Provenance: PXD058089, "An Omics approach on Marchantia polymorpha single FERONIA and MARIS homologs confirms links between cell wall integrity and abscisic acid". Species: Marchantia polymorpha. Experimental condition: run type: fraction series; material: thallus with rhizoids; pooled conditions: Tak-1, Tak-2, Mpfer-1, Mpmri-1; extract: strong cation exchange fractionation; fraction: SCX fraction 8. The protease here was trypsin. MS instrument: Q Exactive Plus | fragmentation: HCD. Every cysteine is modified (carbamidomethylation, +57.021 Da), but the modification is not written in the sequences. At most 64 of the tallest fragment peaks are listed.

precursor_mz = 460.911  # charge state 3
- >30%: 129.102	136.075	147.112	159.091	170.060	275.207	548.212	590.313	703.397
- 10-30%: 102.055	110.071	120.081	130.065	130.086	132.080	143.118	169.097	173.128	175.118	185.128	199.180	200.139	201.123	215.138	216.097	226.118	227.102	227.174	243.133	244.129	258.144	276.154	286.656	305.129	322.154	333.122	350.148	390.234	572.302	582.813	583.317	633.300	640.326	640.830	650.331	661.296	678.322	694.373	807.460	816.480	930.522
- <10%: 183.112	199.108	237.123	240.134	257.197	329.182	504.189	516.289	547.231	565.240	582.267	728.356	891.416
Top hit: WYTNILEADKK
Assignment confidence: 99%
Modifications: none; Chemical formula: C64H97N15O19; Calculated mass: 1379.7085 Da; Explained intensity: 63%; Backbone bonds with an ion: 8 of 10; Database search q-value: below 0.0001; Observed mass: 1379.711 Da; Order not fixed by the main ion series: W1-Y2, E7-A8
Fragment matches:
y(1)	147.112
y(2)	275.207
y(3)	390.234
y(5)	590.313
y(6)	703.397
y(7)	816.480
y(8)	930.522
y(9) 2+	516.289
b(2)	350.148
b(4)	565.240
b(5)	678.322
y(1)-H2O	129.102
y(1)-NH3	130.086
y(2)-H2O	257.197
y(5)-H2O	572.302
y(5)-H2O 2+	286.656
b(4)-H2O	547.231
b(4)-NH3	548.212
b(5)-NH3	661.296
a(2)	322.154
a(5)	650.331
internal IL-CO	199.180
internal LE-CO	215.138
internal TN	216.097
internal IL	227.174
internal LE	243.133
internal DK	244.129
internal TNI	329.182
E immonium	102.055
Y immonium	136.075
W immonium	159.091